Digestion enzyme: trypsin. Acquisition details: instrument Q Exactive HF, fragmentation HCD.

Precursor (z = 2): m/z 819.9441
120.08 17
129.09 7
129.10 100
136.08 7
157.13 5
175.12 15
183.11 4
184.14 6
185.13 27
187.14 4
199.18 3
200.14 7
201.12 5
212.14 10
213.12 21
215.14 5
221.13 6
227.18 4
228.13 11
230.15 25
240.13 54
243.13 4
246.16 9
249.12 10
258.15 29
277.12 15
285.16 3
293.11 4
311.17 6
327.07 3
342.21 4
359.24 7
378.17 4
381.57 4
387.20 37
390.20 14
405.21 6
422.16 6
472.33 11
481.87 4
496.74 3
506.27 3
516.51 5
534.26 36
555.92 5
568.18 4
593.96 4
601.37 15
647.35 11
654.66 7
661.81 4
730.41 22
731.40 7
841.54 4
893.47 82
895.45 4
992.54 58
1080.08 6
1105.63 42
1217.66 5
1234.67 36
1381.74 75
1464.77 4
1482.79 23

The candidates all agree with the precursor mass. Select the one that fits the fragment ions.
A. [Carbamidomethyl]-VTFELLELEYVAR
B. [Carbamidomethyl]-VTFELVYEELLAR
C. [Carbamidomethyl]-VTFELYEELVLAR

Final answer: B, [Carbamidomethyl]-VTFELVYEELLAR.

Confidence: 85%
Ion assignments:
ion	m/z
imm F	120.08
a(1)	129.10
imm Y	136.08
int. LA-CO	157.13
y(1)	175.12
int. LA	185.13
int. LL-CO	199.18
int. EL-CO	215.14
int. TF-CO	221.13
int. LL	227.18
a(2)	230.15
b(2)-H2O	240.13
int. EL	243.13
y(2)	246.16
int. TF	249.12
b(2)	258.15
int. FE	277.12
int. YE	293.11
y(3)-NH3	342.21
y(3)	359.24
int. TFE	378.17
b(3)-H2O	387.20
int. FEL	390.20
b(3)	405.21
int. YEE	422.16
y(4)	472.33
b(4)	534.26
y(5)	601.37
b(5)	647.35
y(6)	730.41
y(7)	893.47
y(8)	992.54
y(9)	1105.63
y(10)-NH3	1217.66
y(10)	1234.67
y(11)	1381.74
b(12)	1464.77
y(12)	1482.79